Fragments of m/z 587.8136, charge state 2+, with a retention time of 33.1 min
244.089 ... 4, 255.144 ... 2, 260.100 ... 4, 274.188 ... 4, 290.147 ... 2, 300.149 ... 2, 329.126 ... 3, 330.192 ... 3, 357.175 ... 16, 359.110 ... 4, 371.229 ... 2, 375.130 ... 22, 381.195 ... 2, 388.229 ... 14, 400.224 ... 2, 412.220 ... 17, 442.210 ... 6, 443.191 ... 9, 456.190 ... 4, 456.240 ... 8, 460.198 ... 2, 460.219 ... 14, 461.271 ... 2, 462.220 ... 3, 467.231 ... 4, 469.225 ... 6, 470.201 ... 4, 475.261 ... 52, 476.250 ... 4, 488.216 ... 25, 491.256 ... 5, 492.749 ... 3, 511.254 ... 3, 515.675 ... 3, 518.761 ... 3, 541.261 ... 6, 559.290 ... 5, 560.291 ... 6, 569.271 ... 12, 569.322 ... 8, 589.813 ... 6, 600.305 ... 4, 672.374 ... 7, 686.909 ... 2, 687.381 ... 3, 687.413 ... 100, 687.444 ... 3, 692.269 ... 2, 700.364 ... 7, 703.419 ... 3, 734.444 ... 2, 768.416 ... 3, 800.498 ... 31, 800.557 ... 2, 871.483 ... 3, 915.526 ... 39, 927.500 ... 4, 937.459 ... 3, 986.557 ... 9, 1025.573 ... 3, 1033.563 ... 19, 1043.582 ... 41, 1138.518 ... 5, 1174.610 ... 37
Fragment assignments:
- y2 +VR, 274.19
- y3 +N, 388.23
- y4 +S, 475.26
- y6 +VI, 687.41
- y7 +L, 800.50
- y8 +D, 915.53
- y9 +A, 986.56
- y10 +G, 1043.58
- b4, 375.13
- b5 +L, 488.22
- b7 +VI, 700.36
- y10-H2O, 1025.57
- b5-H2O, 470.20
- b6-H2O, 569.27
- a5, 460.22
- a7, 672.37
- int. GADL, 357.18
Top hit: MGADLVISNVR
Match probability: 0.99
Modified residues: none
Theoretical neutral mass: 1173.6176 Da
From protein: 3-phosphoshikimate 1-carboxyvinyltransferase (aroA, B8H6A8)
Residues: 281-291
Precursor neutral mass: 1173.613 Da
Specificity: one end was not made by the enzyme

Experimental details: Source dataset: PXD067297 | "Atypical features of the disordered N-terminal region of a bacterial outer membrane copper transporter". The biological material was derived from Caulobacter vibrioides NA1000. The sample: strain: NA1000; medium: PYE. The sample was digested using trypsin. Source instrument: timsTOF Pro.